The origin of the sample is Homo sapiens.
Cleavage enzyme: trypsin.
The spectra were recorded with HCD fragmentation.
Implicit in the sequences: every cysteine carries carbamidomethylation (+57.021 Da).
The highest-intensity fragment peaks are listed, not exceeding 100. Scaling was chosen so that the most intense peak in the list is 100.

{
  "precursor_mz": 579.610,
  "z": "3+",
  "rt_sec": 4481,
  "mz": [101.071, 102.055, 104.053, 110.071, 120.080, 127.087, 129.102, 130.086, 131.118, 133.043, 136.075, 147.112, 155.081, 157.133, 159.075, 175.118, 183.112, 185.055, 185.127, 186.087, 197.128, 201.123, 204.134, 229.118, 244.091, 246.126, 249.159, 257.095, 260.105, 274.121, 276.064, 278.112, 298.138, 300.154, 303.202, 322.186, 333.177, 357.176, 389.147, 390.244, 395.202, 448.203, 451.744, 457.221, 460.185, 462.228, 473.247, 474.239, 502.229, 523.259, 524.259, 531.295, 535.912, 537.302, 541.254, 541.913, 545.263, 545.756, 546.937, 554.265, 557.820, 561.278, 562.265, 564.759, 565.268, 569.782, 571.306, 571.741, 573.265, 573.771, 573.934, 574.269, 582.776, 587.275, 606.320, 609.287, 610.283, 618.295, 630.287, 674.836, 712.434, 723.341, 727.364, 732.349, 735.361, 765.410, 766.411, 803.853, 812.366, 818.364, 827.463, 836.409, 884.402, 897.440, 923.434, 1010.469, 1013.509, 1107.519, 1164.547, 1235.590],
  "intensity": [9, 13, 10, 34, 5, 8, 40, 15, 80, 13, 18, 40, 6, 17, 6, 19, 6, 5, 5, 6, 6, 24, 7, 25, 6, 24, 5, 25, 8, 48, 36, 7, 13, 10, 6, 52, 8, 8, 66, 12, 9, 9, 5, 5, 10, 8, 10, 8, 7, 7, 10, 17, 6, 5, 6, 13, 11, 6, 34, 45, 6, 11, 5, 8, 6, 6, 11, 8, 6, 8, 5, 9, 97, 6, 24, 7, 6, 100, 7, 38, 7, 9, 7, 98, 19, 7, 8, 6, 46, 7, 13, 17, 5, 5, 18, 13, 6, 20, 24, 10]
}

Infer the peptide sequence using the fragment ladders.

At charge 3+, a precursor m/z of 579.610 gives a neutral mass of 1735.808 Da.

y-ion series, C-terminus onward, starting at 19.018 (water plus a proton):
y1 147.112: +128.094 = K
y3 390.244: +243.132 = maybe D + K, or R + S; order not shown
y5 606.320: +216.076 = maybe D + T, or E + S; order not shown
y6 735.361: +129.041 = E
y7 836.409: +101.048 = T
y8 923.434: +87.025 = S
y9 1010.469: +87.035 = S
y10 1107.519: +97.050 = P
y11 1164.547: +57.028 = G
y12 1235.590: +71.043 = A
From the end of the y ladder to the whole peptide (MH+): 501.23 = unidentified residues

b ions, from the N-terminus, starting at a proton (1.007):
b2 274.121: +273.114 = maybe C(+57.02) + L/I, or S + W; order not shown
b3 389.147: +115.026 = D
b4 502.229: +113.082 = L/I
b5 573.265: +71.036 = A
b6 630.287: +57.022 = G

Combined: [273.114 Da]DLAGPSSTE[216.076 Da][243.132 Da]K. These steps give only the mass of each gap. Leu and Ile weigh the same, so both are written L.

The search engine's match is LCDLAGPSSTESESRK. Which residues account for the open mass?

- LC(cam): calculated 273.115, observed 273.114
- SE: calculated 216.075, observed 216.076
- SR: calculated 243.133, observed 243.132
Calculated mass 1735.805 Da; observed 1735.808 Da.

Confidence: confident, 99%
Annotation:
mz,ion
102.055,imm(E)
127.087,int. GP-28
129.102,y1-18
130.086,y1-17
133.043,imm(C(cam))
147.112,y1
155.081,int. GP
157.133,int. LA-28
185.127,int. LA
201.123,int. DL-28
229.118,int. DL
246.126,a2
274.121,b2
276.064,int. CD
300.154,int. DLA
357.176,int. DLAG
389.147,b3
390.244,y3
460.185,int. CDLA
462.228,y8^2
474.239,a4
502.229,b4
541.913,y15^3
545.263,y10-18^2
545.756,y10-17^2
554.265,y10^2
573.265,b5
573.771,y11-18^2
573.934,precursor-17^3
574.269,y11-17^2
582.776,y11^2
606.320,y5
609.287,y12-18^2
618.295,y12^2
630.287,b6
674.836,y13^2
723.341,y14-18^2
732.349,y14^2
735.361,y6
803.853,y15-17^2
812.366,y15^2
836.409,y7
923.434,y8
1010.469,y9
1107.519,y10
1164.547,y11
1235.590,y12